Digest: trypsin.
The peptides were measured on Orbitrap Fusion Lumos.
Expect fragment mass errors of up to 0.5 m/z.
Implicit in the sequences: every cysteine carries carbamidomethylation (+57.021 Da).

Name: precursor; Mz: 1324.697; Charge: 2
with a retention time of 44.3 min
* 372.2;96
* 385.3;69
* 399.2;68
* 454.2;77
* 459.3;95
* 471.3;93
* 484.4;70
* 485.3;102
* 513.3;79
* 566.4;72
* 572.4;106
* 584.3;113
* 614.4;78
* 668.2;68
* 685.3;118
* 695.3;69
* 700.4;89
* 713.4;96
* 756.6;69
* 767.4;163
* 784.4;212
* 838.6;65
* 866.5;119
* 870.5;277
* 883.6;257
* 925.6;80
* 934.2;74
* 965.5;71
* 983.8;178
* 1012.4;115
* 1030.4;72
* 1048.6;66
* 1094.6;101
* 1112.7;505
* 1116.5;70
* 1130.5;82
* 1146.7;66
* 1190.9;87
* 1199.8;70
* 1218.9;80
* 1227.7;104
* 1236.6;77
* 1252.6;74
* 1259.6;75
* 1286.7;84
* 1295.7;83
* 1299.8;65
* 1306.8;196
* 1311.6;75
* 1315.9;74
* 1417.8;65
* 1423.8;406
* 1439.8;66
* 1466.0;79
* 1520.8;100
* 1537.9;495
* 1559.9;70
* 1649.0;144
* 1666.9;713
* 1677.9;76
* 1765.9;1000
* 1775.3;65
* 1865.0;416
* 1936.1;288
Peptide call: VNADAIEAVVENVPDEIGLQLGGGIR
Certainty: 98%
PTMs: none
Formula: C114H190N32O40
Calculated monoisotopic mass: 2647.3817 Da
Cleavages seen: 15 of 25
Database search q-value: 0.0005
Observed mass: 2647.379 Da
Order not fixed by the main ion series: V1-A5, V13-P14, G18-L19, G22-R26
Marked peaks: 459.3 = y5; 572.4 = y6; 700.4 = y7; 870.5 = y9; 983.8 = y10; 1112.7 = y11; 1227.7 = y12; 1423.8 = y14; 1537.9 = y15; 1666.9 = y16; 1765.9 = y17; 1865.0 = y18; 1936.1 = y19; 471.3 = b5; 584.3 = b6; 713.4 = b7; 784.4 = b8; 883.6 = b9; 385.3 = y4-NH3; 1520.8 = y15-NH3; 454.2 = b5-NH3; 566.4 = b6-H2O; 695.3 = b7-H2O; 767.4 = b8-NH3; 866.5 = b9-NH3; 965.5 = b10-NH3; 1094.6 = b11-NH3; 372.2 = a4; 685.3 = a7; 1306.8 = y13-H2O or b13-H2O; 1315.9 = prec-H2O^2